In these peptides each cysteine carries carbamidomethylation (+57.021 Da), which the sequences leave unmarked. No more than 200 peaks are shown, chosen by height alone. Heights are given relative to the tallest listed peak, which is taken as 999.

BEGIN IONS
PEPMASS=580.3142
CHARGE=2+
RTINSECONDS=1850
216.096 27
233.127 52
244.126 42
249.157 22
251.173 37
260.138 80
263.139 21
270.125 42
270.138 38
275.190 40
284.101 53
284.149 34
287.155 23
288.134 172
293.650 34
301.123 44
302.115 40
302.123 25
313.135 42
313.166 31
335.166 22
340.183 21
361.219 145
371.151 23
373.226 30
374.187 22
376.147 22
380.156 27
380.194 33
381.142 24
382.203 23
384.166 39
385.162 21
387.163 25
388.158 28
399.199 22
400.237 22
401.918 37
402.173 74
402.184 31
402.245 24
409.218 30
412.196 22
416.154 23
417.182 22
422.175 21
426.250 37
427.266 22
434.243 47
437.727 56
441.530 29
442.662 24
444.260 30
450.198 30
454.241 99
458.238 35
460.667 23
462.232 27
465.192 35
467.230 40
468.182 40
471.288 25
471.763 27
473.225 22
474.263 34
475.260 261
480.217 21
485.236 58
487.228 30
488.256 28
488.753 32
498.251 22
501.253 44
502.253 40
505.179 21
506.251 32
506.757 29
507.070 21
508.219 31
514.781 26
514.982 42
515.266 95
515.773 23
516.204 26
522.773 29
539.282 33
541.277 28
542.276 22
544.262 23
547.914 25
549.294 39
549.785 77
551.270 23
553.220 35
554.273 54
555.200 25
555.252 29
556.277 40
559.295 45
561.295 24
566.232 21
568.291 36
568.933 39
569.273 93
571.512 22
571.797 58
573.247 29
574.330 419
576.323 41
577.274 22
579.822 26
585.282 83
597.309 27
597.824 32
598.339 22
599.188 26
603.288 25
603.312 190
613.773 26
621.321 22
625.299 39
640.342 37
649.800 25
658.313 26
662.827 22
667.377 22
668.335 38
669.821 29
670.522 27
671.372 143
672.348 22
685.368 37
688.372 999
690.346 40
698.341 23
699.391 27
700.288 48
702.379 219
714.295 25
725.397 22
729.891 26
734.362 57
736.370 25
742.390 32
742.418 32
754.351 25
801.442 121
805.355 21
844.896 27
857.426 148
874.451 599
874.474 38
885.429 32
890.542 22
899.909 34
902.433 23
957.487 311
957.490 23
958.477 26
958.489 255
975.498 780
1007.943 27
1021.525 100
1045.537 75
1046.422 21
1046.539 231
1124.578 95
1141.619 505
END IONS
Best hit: IATWNVNSVR, very strong, 99%
Modified residues: none
Mass error: -0.6 ppm
Share of listed intensity explained: 47%
Source protein: Exodeoxyribonuclease III (CCNA_03821, A0A0H3CG43)
Measured neutral mass: 1158.614 Da
Residues whose order the peaks leave open: S8-R10
Fragment annotation: 260.14 [TW-CO internal], 270.13 [TW-H2O internal], 288.13 [TW internal], 361.22 [y3], 437.73 [y7++], 454.24 [b4-H2O], 458.24 [y4-NH3], 475.26 [y4], 488.26 [y8++], 488.75 [y8++ iso1], 568.29 [b5-H2O], 569.27 [b5-NH3], 571.80 [precursor-NH3++], 574.33 [y5], 668.34 [b6-NH3], 685.37 [b6], 688.37 [y6], 857.43 [y7-NH3], 874.45 [y7], 957.49 [y8-H2O], 958.48 [y8-NH3], 958.49 [y8-H2O iso1], 975.50 [y8], 1046.54 [y9]

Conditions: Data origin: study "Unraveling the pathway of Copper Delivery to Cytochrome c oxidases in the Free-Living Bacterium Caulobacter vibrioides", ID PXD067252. This one is from Caulobacter vibrioides NA1000. Recorded for this sample: strain: NA1000; material: whole cells. Proteins were cut into peptides with trypsin. Recorded on timsTOF Pro.